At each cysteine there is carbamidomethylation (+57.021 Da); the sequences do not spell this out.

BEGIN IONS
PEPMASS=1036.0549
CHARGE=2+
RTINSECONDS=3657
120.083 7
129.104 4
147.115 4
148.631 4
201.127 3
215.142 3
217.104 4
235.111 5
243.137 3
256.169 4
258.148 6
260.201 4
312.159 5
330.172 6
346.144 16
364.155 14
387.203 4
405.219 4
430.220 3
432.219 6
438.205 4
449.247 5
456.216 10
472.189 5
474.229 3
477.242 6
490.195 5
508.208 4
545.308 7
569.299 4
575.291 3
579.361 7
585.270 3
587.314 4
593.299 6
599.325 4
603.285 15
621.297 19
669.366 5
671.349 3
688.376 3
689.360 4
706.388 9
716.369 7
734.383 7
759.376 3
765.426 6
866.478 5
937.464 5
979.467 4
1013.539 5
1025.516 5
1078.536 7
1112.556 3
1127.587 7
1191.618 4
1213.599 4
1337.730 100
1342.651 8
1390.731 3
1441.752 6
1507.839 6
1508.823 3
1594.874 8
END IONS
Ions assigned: 120.083: imm(F), 129.104: y1-H2O, 147.115: y1, 201.127: internal IS, 215.142: internal EI-CO, 235.111: b2, 243.137: internal EI, 258.148: internal ISG, 260.201: y2, 312.159: internal SEI-H2O, 330.172: internal SEI, 346.144: b3-H2O, 364.155: b3, 449.247: a4, 477.242: b4, 579.361: y5, 593.299: a6, 603.285: b6-H2O, 621.297: b6, 669.366: y12(2+), 706.388: a7, 716.369: b7-H2O, 734.383: b7, 765.426: y7, 866.478: y8, 1013.539: y9, 1127.587: y10, 1337.730: y12, 1507.839: y14, 1594.874: y15
Plausible peptides: {"FSEISGIPINFTGEGYVLK": "confident, 99%"}
PTMs: none | Theoretical neutral mass: 2070.0674 Da | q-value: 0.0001 | Species: Brochothrix thermosphacta | Order taken from the database: F1-S2, P8-I9, G13-E14, G15-V17

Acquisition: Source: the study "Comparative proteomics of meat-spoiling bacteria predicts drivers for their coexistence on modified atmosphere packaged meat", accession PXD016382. Sample conditions: material: bacterial cells; medium: meat simulation medium; time: exponential growth phase. Peptides were generated by digestion with trypsin. The peptide ions were fragmented by HCD; the mass spectrometer was Q Exactive HF-X.